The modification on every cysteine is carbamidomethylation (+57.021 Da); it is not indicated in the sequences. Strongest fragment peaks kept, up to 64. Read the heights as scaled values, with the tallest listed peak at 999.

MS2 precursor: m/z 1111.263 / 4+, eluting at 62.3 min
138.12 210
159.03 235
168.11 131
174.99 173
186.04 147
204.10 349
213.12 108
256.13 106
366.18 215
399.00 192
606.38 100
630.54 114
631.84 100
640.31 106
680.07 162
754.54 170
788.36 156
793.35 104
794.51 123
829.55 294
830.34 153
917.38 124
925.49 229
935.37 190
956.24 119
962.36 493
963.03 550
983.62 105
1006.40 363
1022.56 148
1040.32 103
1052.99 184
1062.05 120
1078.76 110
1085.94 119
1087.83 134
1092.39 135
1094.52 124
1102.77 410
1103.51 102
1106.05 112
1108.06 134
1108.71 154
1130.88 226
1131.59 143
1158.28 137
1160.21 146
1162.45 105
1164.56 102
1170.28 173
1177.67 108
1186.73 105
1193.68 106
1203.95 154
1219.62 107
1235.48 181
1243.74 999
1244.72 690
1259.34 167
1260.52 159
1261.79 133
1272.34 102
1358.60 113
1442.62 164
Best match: AMCGGELSEPAGVVLSPDWPQSYSPGQDCVWGVHVQEEKR
Chance of being right: 90%
Mods: only the fixed ones | Monoisotopic mass: 4441.0202 Da | Intensity explained: 34% | Cleavages seen: 8 of 39 | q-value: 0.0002 | Protein's organism: Homo sapiens | Precursor neutral mass: 4441.023 Da
Marked peaks:
138.12 210 ?
159.03 235 imm. W
168.11 131 ?
174.99 173 y1 or a2
186.04 147 ?
204.10 349 ?
213.12 108 ?
256.13 106 ?
366.18 215 ?
399.00 192 ?
606.38 100 ?
630.54 114 ?
631.84 100 ?
640.31 106 ?
680.07 162 ?
754.54 170 ?
788.36 156 y6
793.35 104 ?
794.51 123 ?
829.55 294 y21³⁺
830.34 153 ?
917.38 124 b9-H2O
925.49 229 y7
935.37 190 b9
956.24 119 ?
962.36 493 y24³⁺ or y16²⁺
963.03 550 ?
983.62 105 ?
1006.40 363 y17²⁺ or y8-H2O
1022.56 148 ?
1040.32 103 ?
1052.99 184 ?
1062.05 120 y27³⁺
1078.76 110 ?
1085.94 119 ?
1087.83 134 ?
1092.39 135 ?
1094.52 124 ?
1102.77 410 ?
1103.51 102 b11
1106.05 112 ?
1108.06 134 ?
1108.71 154 ?
1130.88 226 ?
1131.59 143 ?
1158.28 137 ?
1160.21 146 ?
1162.45 105 ?
1164.56 102 ?
1170.28 173 ?
1177.67 108 ?
1186.73 105 ?
1193.68 106 ?
1203.95 154 ?
1219.62 107 ?
1235.48 181 ?
1243.74 999 y21²⁺
1244.72 690 ?
1259.34 167 b13
1260.52 159 b13 M+1
1261.79 133 ?
1272.34 102 ?
1358.60 113 b14
1442.62 164 y24²⁺

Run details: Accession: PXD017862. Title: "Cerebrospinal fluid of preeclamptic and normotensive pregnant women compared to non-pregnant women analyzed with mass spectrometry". The specimen is from Homo sapiens. CSF (1 mL) taken before anesthetic administration, centrifuged within one hour, stored at -80 °C; label-free LC-MS/MS on an Orbitrap Fusion Lumos. Recorded for this sample: material: cerebrospinal fluid. Proteolytic enzyme: trypsin. Which instrument? Orbitrap Fusion Lumos. Fragment tolerance: 0.5 m/z.